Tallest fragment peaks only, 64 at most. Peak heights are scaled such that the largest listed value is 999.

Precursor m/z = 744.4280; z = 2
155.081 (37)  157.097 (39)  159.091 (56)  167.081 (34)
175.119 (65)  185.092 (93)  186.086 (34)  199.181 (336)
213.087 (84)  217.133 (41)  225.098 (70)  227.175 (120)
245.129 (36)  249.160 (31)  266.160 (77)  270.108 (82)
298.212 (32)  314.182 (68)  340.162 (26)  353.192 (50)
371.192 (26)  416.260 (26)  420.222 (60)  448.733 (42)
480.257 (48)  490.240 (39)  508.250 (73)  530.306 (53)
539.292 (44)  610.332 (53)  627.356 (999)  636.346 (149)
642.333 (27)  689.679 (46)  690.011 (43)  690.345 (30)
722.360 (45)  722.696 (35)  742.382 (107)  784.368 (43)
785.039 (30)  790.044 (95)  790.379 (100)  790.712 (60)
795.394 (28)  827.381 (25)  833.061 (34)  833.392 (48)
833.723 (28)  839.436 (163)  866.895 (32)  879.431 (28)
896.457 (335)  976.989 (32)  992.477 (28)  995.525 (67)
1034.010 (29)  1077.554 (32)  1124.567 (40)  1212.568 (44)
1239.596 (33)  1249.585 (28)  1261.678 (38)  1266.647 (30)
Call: IIAIDINSEKFPK
Confidence: 90%
Precursor mass error: +1.3 ppm
Explained intensity: 12%
Backbone bonds with an ion: 3 of 12
Measured neutral mass: 1486.841 Da
Order not fixed by the main ion series: D5-K13
Annotation: {"199.181": "a2", "227.175": "b2", "298.212": "b3", "1077.554": "y9", "1261.678": "y11"}

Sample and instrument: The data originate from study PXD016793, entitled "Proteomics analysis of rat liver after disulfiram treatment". The sample material stems from Rattus norvegicus. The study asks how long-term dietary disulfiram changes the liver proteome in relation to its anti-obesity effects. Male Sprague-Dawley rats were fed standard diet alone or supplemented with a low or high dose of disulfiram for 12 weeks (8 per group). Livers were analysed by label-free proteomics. Conditions of this sample: strain: Sprague-Dawley; material: liver; treatment: none (standard diet alone); dose: 0 mg/kg body weight; medium: standard diet; time: 12 weeks. enzyme=trypsin. MS/MS on Q Exactive, fragmentation by HCD.